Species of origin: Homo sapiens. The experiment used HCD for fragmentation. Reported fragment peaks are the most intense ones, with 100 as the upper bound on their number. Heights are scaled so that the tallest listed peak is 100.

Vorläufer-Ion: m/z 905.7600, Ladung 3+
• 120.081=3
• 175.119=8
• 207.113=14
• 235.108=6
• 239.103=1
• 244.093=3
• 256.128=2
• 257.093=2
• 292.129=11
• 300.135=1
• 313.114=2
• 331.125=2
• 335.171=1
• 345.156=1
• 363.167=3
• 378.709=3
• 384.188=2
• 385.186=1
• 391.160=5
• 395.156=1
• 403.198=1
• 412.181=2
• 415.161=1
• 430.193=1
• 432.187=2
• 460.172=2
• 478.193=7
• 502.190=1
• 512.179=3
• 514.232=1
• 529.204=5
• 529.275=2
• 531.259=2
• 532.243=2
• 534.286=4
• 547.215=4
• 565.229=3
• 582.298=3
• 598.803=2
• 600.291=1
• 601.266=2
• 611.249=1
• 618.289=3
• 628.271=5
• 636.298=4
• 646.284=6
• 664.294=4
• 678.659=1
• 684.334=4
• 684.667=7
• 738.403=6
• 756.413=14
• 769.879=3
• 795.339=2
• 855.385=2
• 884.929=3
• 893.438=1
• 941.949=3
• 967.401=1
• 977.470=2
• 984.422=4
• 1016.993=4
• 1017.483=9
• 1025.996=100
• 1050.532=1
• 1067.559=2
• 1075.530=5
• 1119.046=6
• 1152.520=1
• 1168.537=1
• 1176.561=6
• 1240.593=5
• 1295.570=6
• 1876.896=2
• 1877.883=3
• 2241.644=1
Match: SFGADSVPANTENEVEPVDARPAADR via the M+1 peak
Estimated probability: 90%
Mods: none | Theoretical neutral mass: 2713.2580 Da | Intensity explained: 76% | Bonds covered: 15 of 25 | From protein: Amyloid-beta precursor protein (APP, P05067) | Location: 623-648 | Precursor neutral mass: 2714.258 Da (M+1 peak)
Fragment matches:
120.081 → immonium F
175.119 → y1
207.113 → a2
235.108 → b2
244.093 → internal-EN
292.129 → b3
331.125 → internal-GADS
335.171 → a4
345.156 → b4-18
363.167 → b4
378.709 → y7(2+)
384.188 → internal-PANT
391.160 → internal-FGAD
478.193 → b5
529.275 → y5
534.286 → y10(2+)
547.215 → b6-18
565.229 → b6
598.803 → y11(2+)
636.298 → a7
646.284 → b7-18
664.294 → b7
738.403 → y7-18
756.413 → y7
769.879 → y14(2+)
884.929 → y16(2+)
941.949 → y17(2+)
977.470 → y18(2+)
1016.993 → y19-18(2+)
1017.483 → y19-17(2+)
1025.996 → y19(2+)
1050.532 → y10-17
1067.559 → y10
1075.530 → y20(2+)
1119.046 → y21(2+)
1168.537 → b23-18(2+)
1176.561 → y22(2+)
1240.593 → y24(2+)